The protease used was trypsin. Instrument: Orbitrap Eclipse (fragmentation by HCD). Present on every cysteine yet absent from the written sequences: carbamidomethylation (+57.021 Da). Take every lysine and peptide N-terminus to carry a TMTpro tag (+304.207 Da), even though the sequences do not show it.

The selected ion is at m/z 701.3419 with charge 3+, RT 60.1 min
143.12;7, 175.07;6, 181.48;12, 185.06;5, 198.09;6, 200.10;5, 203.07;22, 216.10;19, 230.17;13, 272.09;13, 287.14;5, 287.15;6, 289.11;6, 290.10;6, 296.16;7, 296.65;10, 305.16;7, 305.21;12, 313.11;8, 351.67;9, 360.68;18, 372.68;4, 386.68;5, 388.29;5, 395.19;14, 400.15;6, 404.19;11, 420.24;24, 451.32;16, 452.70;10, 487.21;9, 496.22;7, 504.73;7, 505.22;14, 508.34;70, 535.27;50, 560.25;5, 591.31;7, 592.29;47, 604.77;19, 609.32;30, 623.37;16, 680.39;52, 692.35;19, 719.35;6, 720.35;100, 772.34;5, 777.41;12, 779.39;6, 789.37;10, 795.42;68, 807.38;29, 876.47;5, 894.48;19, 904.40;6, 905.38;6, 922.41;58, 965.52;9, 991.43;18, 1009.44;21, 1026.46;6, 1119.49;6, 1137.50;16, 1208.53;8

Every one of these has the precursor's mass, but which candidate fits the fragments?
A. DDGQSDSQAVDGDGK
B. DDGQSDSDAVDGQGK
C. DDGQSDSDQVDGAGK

Final answer: A, DDGQSDSQAVDGDGK.

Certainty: confident
Peak assignments:
451.32 → y1 +K
508.34 → y2 +G
623.37 → y3 +D
680.39 → y4 +G
795.42 → y5 +D
894.48 → y6 +V
965.52 → y7 +A
420.24 → b1 +D
535.27 → b2 +D
592.29 → b3 +G
720.35 → b4 +Q
807.38 → b5 +S
922.41 → b6 +D
1009.44 → b7 +S
1137.50 → b8 +Q
1208.53 → b9 +A
777.41 → y5-H2O
876.47 → y6-H2O
789.37 → b5-H2O
904.40 → b6-H2O
905.38 → b6-NH3
991.43 → b7-H2O
1119.49 → b8-H2O
692.35 → a4
779.39 → a5
175.07 → internal SD-CO
185.06 → internal SD-H2O
198.09 → internal QS-H2O
200.10 → internal QA
203.07 → internal SD
216.10 → internal QS
272.09 → internal SDS-H2O
287.14 → internal SQA
290.10 → internal SDS
305.21 → whole tag